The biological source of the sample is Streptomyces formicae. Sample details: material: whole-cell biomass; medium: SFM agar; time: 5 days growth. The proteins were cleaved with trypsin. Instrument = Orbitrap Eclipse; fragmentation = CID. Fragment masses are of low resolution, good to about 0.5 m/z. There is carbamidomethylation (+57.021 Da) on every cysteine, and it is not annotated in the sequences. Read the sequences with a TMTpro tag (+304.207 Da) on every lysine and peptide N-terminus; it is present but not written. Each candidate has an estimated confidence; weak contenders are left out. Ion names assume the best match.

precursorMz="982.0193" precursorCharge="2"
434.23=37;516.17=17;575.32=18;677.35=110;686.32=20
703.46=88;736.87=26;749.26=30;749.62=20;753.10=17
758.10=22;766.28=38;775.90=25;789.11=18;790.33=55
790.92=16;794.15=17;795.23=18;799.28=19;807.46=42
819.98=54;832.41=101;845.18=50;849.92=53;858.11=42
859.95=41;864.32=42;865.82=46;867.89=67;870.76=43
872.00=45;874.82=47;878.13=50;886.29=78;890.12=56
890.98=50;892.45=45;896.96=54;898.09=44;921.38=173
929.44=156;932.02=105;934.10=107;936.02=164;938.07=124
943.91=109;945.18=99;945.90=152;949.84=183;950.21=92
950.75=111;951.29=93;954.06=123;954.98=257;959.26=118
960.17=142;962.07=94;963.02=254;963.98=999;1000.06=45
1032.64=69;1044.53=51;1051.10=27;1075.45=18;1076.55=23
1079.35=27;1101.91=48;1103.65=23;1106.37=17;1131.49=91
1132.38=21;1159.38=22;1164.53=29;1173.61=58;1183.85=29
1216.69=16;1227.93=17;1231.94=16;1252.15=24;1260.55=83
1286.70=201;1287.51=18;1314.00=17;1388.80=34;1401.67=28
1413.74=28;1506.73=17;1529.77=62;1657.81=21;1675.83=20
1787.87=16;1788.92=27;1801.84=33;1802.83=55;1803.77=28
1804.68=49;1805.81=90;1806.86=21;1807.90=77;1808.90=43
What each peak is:
mz,ion
434.23,b1
575.32,y5
677.35,b3
703.46,y7
790.33,b4
832.41,y8
1032.64,b6
1044.53,y10
1103.65,a7
1131.49,b7
1132.38,b7 isotope
1173.61,y11
1260.55,b8
1286.70,y12
1287.51,y12 isotope
1388.80,b10
1401.67,y13
1657.81,b13-H2O
1675.83,b13
1788.92,b14
Suggested sequence: EQDIELVEGAGTEIR
Probability correct: 90%
Mods: only the fixed ones
Chemical formula: C77[13C]7H140N20[15N]2O31
Precursor error: +0.5 ppm
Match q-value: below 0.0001
Protein match: Putative solute binding transport lipoprotein (KY5_1078c, A0A291Q3M4)
Protein positions: 278-292
Precursor neutral mass: 1962.024 Da
Residues whose order the peaks leave open: G9-A10, G11-E13